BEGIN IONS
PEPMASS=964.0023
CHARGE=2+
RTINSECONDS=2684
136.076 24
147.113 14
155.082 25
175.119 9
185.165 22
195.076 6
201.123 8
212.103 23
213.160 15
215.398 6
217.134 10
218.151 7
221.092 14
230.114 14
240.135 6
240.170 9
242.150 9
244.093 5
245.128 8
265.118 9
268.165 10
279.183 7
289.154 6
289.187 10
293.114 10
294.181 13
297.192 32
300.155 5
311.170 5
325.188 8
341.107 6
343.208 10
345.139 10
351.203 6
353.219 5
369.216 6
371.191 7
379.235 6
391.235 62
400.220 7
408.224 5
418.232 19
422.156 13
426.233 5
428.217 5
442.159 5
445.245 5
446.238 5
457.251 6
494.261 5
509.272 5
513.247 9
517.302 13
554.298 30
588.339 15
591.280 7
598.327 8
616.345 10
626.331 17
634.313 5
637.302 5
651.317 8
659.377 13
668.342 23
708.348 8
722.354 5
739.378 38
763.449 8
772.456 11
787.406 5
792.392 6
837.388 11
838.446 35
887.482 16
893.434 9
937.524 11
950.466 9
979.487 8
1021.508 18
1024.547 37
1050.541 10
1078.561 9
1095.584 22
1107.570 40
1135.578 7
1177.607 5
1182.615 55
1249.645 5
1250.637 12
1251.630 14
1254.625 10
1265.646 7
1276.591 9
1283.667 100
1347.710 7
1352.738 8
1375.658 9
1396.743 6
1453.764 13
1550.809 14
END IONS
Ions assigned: 1283.667 is y12; 391.235 is y3; 1182.615 is y11; 739.378 is y6; 1024.547 is y9; 838.446 is y7; 554.298 is y4; 155.082 is internal-GP; 136.076 is imm Y; 212.103 is internal-GPG; 668.342 is y5; 1095.584 is y10; 626.331 is b7-H2O; 221.092 is b2; 147.113 is y1; 1550.809 is y15; 294.181 is y2; 1453.764 is y14; 217.134 is internal-PF-CO; 268.165 is internal-PGI; 513.247 is b6-H2O; 1078.561 is y10-NH3; 245.128 is internal-PF; 325.188 is internal-GPGI; 651.317 is y5-NH3; 1265.646 is y12-H2O; 1396.743 is y13; 369.216 is internal-PGIT; 311.170 is internal-GVGP; 722.354 is y6-NH3
Interpretation: YGVGPGITSASVVANYPFK, 99%
PTMs: none; Chemical formula: C90H135N21O26; Precursor error: +0.7 ppm; Intensity explained: 50%; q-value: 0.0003; Stretches of unproven order: Y1-G2, V3-G4, S11-V12

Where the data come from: The sample comes from Mus musculus. The study asks whether intra-articular senolytic treatment (UBX0101, a p53/MDM2 interaction inhibitor) changes oxidative post-translational modifications (advanced glycation and lipoxidation end products) and protein abundance in knee joint cartilage of young and aged mice with surgically induced osteoarthritis. Young (10 week) and aged (19 month) male mice received anterior cruciate ligament transection and then vehicle or UBX0101 injections, and cartilage proteins were analysed by label-free proteomics. Conditions of this sample: strain: C57BL/6; material: knee joint cartilage; health: osteoarthritis (anterior cruciate ligament transection). Proteins were cut into peptides with trypsin. Acquisition instrument: Q Exactive HF.